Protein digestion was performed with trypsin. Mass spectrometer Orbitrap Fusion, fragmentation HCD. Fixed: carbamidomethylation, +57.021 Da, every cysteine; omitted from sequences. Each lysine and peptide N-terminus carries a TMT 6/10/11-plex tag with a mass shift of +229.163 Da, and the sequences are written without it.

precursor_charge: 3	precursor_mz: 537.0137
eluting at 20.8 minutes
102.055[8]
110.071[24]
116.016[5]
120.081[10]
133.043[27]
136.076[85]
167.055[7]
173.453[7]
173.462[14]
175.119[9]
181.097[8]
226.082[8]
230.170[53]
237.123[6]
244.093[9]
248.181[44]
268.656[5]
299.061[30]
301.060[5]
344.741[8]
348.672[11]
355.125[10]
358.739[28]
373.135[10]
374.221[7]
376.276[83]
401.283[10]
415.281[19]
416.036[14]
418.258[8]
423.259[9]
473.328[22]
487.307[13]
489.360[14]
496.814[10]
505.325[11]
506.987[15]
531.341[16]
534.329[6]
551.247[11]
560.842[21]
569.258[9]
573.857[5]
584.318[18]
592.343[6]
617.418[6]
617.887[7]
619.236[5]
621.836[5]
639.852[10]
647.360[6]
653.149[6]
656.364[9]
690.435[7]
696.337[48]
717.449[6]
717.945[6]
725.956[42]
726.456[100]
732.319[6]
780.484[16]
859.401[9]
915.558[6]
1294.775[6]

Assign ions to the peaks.
376.28 is y1, 489.36 is y2, 617.42 is y3, 780.48 is y4, 358.74 is b2++, 415.28 is b3++, 496.81 is b4++, 560.84 is b5++, 531.34 is precursor-NH3+++, 102.06 is immonium E, 136.08 is immonium Y, 230.17 is tag ion

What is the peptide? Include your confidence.
KEIYQIK
Estimated probability: 0.99
Alternatives: -

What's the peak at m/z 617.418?
The annotation at m/z 617.418 is y3, which stands for the last 3 residues (QIK), charge 1+.